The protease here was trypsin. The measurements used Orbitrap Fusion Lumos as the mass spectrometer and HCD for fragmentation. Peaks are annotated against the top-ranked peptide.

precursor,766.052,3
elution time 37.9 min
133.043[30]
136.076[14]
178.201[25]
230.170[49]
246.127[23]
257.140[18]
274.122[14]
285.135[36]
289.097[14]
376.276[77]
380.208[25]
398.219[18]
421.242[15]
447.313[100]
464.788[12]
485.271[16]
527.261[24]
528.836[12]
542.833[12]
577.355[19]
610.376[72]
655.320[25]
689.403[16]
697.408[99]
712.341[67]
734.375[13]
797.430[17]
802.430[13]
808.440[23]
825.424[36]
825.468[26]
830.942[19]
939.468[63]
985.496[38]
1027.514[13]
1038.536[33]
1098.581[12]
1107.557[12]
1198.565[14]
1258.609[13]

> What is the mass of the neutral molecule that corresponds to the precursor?
Subtract 1.00728 from the m/z and multiply the result by 3: 2295.134 Da.

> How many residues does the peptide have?
17 amino acid residues.

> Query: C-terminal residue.
K (lysine).

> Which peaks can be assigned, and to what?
{"imm(C(cam))": 133.043, "imm(Y)": 136.076, "tag ion": 230.170, "int(C(+57.02)L-CO)": 246.127, "a2": 257.140, "int(C(+57.02)L)": 274.122, "b2": 285.135, "int(C(+57.02)Q)": 289.097, "y1": 376.276, "b3-H2O": 380.208, "b3": 398.219, "y2": 447.313, "b4": 527.261, "y3": 610.376, "b5": 655.320, "y4": 697.408, "b6": 712.341, "a7": 797.430, "y5-NH3": 808.440, "b7": 825.424, "y5": 825.468, "b8": 939.468, "y6": 985.496, "b9": 1038.536, "y7": 1098.581, "b10": 1198.565, "y8": 1258.609}

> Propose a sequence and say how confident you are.
HFIEQGINVC(+57.02)LC(+57.02)QSYAK(+229.16), 0.99

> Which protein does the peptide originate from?
Aspartate aminotransferase, mitochondrial (Got2, P05202), residues 263 to 279.

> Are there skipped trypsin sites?
Missed sites: 0.

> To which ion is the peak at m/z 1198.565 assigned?
m/z 1198.565 is identified as b10, representing the first 10 residues (HFIEQGINVC), charge 1+.

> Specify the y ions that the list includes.
y1, y2, y3, y4, y5, y6, y7 and y8.